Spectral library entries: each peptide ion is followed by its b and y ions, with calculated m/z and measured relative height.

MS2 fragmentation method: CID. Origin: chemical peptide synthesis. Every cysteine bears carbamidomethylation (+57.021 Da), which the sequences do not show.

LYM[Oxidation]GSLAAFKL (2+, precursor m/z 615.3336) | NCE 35
(260.197,32%) [y2]
(277.155,15%) [b2]
(331.715,1%) [y6++]
(407.265,20%) [y3]
(424.190,18%) [b3]
(477.260,24%) [y9++]
(478.302,24%) [y4]
(481.212,3%) [b4]
(549.340,57%) [y5]
(558.792,50%) [y10++]
(568.244,8%) [b5]
(662.424,9%) [y6]
(681.328,10%) [b6]
(749.456,8%) [y7]
(752.365,17%) [b7]
(806.477,74%) [y8]
(823.402,28%) [b8]
(953.512,100%) [y9]
(970.470,84%) [b9]
(1098.565,4%) [b10]
(1116.576,4%) [y10]

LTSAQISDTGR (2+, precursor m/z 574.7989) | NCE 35
(175.119,13%) [y1]
(215.139,12%) [b2]
(232.140,6%) [y2]
(268.127,2%) [y5++]
(302.171,2%) [b3]
(324.669,2%) [y6++]
(333.188,16%) [y3]
(373.208,11%) [b4]
(388.698,11%) [y7++]
(424.217,7%) [y8++]
(448.215,24%) [y4]
(467.733,24%) [y9++]
(501.267,38%) [b5]
(518.257,35%) [y10++]
(535.247,100%) [y5]
(614.351,27%) [b6]
(648.331,58%) [y6]
(701.383,11%) [b7]
(776.390,51%) [y7]
(816.410,9%) [b8]
(847.427,15%) [y8]
(917.457,12%) [b9]
(934.459,58%) [y9]
(974.479,5%) [b10]
(1035.506,5%) [y10]

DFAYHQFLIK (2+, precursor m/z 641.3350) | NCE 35
(260.197,8%) [y2]
(263.103,21%) [b2]
(317.635,2%) [b5++]
(324.708,1%) [y5++]
(334.140,24%) [b3]
(373.281,7%) [y3]
(381.664,6%) [b6++]
(393.237,14%) [y6++]
(455.198,7%) [b7++]
(474.769,32%) [y7++]
(497.203,13%) [b4]
(510.287,55%) [y8++]
(511.740,12%) [b8++]
(520.349,21%) [y4]
(568.282,13%) [b9++]
(583.821,100%) [y9++]
(634.262,9%) [b5]
(648.408,18%) [y5]
(762.321,19%) [b6]
(785.467,85%) [y6]
(909.389,14%) [b7]
(948.530,35%) [y7]
(1019.567,22%) [y8]
(1022.473,32%) [b8]
(1135.557,38%) [b9]

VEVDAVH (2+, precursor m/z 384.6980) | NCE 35
(156.077,4%) [y1]
(229.118,56%) [b2]
(326.182,3%) [y3]
(328.187,6%) [b3]
(335.164,1%) [y6++]
(441.209,14%) [y4]
(540.278,100%) [y5]
(669.320,8%) [y6]

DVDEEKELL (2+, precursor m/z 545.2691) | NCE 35
(215.103,18%) [b2]
(245.186,12%) [y2]
(330.130,6%) [b3]
(374.229,4%) [y3]
(423.180,4%) [b7++]
(438.221,5%) [y7++]
(459.172,7%) [b4]
(479.722,34%) [b8++]
(487.756,4%) [y8++]
(502.324,12%) [y4]
(588.215,10%) [b5]
(631.366,17%) [y5]
(716.310,4%) [b6]
(760.409,12%) [y6]
(845.352,46%) [b7]
(875.436,71%) [y7]
(958.436,100%) [b8]

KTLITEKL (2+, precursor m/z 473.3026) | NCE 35
(230.150,3%) [b2]
(260.197,7%) [y2]
(302.189,1%) [y5++]
(343.234,11%) [b3]
(389.239,4%) [y3]
(407.755,12%) [b7++]
(456.318,100%) [b4]
(490.287,10%) [y4]
(557.366,3%) [b5]
(603.371,7%) [y5]
(686.408,15%) [b6]
(716.455,15%) [y6]
(814.503,11%) [b7]
(817.503,29%) [y7]

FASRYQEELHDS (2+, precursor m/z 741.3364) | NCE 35
(358.136,11%) [y3]
(462.246,2%) [b4]
(471.220,7%) [y4]
(506.230,2%) [b8++]
(562.772,2%) [b9++]
(600.262,5%) [y5]
(625.309,2%) [b5]
(631.302,31%) [b10++]
(632.284,18%) [y10++]
(667.802,2%) [y11++]
(688.815,100%) [b11++]
(729.305,2%) [y6]
(753.368,5%) [b6]
(882.410,12%) [b7]
(1011.453,28%) [b8]
(1020.427,2%) [y8]
(1124.537,55%) [b9]

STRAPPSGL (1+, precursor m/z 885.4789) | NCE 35
(345.188,28%) [b3]
(373.208,10%) [y4]
(416.225,24%) [b4]
(470.261,100%) [y5]
(541.298,11%) [y6]
(610.331,1%) [b6]
(697.399,13%) [y7]
(754.384,18%) [b8]
(798.447,3%) [y8]